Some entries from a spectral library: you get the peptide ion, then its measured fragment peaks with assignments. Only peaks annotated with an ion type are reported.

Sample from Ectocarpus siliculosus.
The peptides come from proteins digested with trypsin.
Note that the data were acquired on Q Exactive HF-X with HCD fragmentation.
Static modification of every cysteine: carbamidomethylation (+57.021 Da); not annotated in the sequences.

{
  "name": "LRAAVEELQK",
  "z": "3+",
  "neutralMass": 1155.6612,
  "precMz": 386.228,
  "mz": [84.045,84.081,86.097,101.071,102.056,129.102,130.086,147.113,257.161,258.145,275.171,341.230,384.272,388.257,412.267,483.340,511.336,517.301,628.332,646.339],
  "rel_int": [980,4865,9999,690,1333,4196,1108,2225,1221,2213,2033,581,873,614,3554,857,1427,652,696,740],
  "ion": ["immonium E-H2O","immonium K-NH3","immonium L/I","immonium Q","immonium E","y1-H2O","y1-NH3","y1","y2-H2O","y2-NH3","y2","b3","a4","y3","b4","a5","b5","y4","y5-H2O","y5"]
}
Confidence: high, 99%

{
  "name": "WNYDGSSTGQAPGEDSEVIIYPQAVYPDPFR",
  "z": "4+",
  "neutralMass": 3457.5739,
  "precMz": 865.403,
  "mz": [284.099,284.125,297.155,301.128,316.163,389.180,396.224,399.150,419.239,460.216,464.190,486.185,559.287,579.211,595.303,615.224,631.319,676.830,723.270,794.382,893.459,911.352,964.492,1075.520,1078.433,1079.412,1092.557,1096.418,1149.449,1150.448,1167.468,1189.599,1352.659,1465.752,1578.835,1579.833],
  "rel_int": [638,742,2673,1181,866,496,1323,2447,7216,817,548,496,1197,945,3347,1769,6088,1058,507,5273,3012,565,3100,727,553,494,1095,1526,897,1378,2563,9999,3567,1766,885,945],
  "ion": ["b2-NH3","int. PGE","int. QAP","b2","y5 2+","y6-NH3 2+","int. PQAV","int. PGED","y3","int. YPQA","b3","int. PGEDS","int. PQAVY","b4","y10 2+","int. PGEDSE","y5","y11 2+","b6","y6","y7","b8","y8","y9-NH3","b10-H2O","b10-NH3","y9","b10","b11-H2O","b11-NH3","b11","y10","y11","y12","y13","y13 isotope"]
}
Confidence: high, 99%

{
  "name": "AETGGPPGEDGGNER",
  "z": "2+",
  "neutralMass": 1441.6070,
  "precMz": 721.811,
  "mz": [102.056,127.087,155.082,159.077,173.092,175.119,201.087,212.103,216.099,284.125,287.136,302.135,313.151,341.145,381.177,398.165,416.178,465.699,495.220,496.206,505.222,514.227,532.248,542.736,571.252,612.767,621.772,647.275,712.802,713.306,776.317,833.340,912.388,930.392,1027.445,1084.460,1141.486,1242.537],
  "rel_int": [222,512,676,354,1092,655,1914,215,453,156,221,301,237,268,186,454,553,1031,256,298,295,9999,1351,1165,325,261,754,848,438,462,351,1036,184,3852,2312,1194,1335,814],
  "ion": ["immonium E","int. GP-CO","int. GP","int. TG","a2","y1","b2","int. GGP","int. TGG","b3-H2O","y2-NH3","b3","int. TGGP","b4-H2O","int. PPGE","b5-H2O","b5","y9 2+","b6-H2O","int. PPGED","y10-H2O 2+","y10 2+","y5","y11 2+","y12 2+","y13-H2O 2+","y13 2+","y6","precursor-H2O 2+","precursor-H2O 2+ isotope","y7","y8","y9-H2O","y9","y10","y11","y12","y13"]
}
Confidence: high, 99%